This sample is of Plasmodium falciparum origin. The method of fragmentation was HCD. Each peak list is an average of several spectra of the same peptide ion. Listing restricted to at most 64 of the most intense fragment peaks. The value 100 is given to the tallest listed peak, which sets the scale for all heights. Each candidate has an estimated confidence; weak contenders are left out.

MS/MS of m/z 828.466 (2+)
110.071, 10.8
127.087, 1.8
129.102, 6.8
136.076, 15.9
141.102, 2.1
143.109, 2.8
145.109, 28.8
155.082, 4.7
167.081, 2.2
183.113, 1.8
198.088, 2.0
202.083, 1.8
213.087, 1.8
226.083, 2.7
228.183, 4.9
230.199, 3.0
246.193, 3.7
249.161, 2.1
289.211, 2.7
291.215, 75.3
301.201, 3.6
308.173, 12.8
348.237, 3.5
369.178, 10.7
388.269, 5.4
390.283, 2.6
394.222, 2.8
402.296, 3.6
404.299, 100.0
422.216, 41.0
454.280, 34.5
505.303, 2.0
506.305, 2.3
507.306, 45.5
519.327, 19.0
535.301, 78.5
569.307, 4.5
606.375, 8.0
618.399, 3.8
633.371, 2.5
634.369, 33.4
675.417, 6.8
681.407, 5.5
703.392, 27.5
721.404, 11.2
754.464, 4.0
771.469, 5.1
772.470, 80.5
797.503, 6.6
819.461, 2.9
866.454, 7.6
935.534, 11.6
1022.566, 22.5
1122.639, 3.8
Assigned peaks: {"y1+ +K[+144.1021]": 291.215, "y2+ +L": 404.299, "y3+ +D": 519.327, "y4+ +V": 618.399, "y5+ +G": 675.417, "y6+ +P": 772.470, "y7+ +Y": 935.534, "y8+ +S": 1022.566, "b1+ +[+144.1021]-Y": 308.173, "b2+ +N": 422.216, "b3+ +L": 535.301, "b4+ +V": 634.369, "b5+ +S": 721.404, "y6-H2O+": 754.464, "b5-H2O+": 703.392, "b6-H2O+": 866.454, "a2+": 394.222, "a3+": 507.306, "a4+": 606.375, "precursor-H2O++": 819.461, "int(PG-CO)": 127.087, "int(PG)": 155.082, "int(PGVD)": 369.178, "immonium Y": 136.076, "cleaved tag": 145.109}
Putative peptide: [+144.1021]-YNLVSYPGVDLK[+144.1021]
Confidence: almost certain
Runners-up: none in contention
Mods: an iTRAQ 4-plex tag on the N-terminus and an iTRAQ 4-plex tag on K12
Elemental formula: C72[13C]6H122N16[15N]2O21
Calculated mass: 1654.9174 Da
Explained intensity: 83%